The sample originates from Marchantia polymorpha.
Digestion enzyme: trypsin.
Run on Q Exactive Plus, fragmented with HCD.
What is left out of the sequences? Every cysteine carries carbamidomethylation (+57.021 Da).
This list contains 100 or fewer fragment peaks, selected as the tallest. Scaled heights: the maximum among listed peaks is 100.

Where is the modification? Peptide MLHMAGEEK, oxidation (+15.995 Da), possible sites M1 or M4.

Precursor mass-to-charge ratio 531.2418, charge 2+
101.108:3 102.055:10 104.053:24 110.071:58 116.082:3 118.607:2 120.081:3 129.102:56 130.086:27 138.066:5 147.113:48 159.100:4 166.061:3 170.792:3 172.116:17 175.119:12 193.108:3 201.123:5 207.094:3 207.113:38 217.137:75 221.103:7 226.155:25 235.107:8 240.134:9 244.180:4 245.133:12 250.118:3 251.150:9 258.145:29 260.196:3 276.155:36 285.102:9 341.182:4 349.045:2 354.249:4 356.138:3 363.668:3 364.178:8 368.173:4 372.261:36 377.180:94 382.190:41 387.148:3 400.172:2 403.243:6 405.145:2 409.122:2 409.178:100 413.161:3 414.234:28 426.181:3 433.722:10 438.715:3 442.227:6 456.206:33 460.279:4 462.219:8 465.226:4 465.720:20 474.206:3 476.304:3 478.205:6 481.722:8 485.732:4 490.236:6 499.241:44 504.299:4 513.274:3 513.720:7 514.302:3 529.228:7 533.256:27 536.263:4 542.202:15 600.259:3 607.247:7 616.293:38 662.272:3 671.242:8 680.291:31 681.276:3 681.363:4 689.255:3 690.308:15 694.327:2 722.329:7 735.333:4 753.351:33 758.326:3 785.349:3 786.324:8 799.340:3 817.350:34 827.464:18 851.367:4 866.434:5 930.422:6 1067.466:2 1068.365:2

Answer: M4 (MLHM[+15.9949]AGEEK). b3 at 382.190, y7^2 at 409.178 and y7 at 817.350 can be matched with the modification on M4, but not with it on M1.

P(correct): 99%
Peaks accounted for:
Imm-K 101.108
Imm-E 102.055
Imm-M 104.053
Imm-H 110.071
y1-H2O 129.102
y1-NH3 130.086
y1 147.113
a2 217.137
b2 245.133
internal LH 251.150
y2-H2O 258.145
y2 276.155
internal HM[+15.9949] 285.102
internal HM[+15.9949]A 356.138
b3-H2O 364.178
y7-CH4SO^2 377.180
b3 382.190
internal AGEE 387.148
y7-H2O^2 400.172
internal M[+15.9949]AGE 405.145
y7^2 409.178
internal HM[+15.9949]AG 413.161
y8-CH4SO^2 433.722
y4 462.219
b4-CH4SO 465.226
y8^2 465.720
prec-CH4SO^2 499.241
b4 529.228
y5 533.256
b5-CH4SO 536.263
b5 600.259
y6-CH4SO 616.293
y6 680.291
b7-CH4SO 722.329
y7-CH4SO 753.351
b7 786.324
y7-H2O 799.340
y7 817.350
b8-CH4SO 851.367
y8-CH4SO 866.434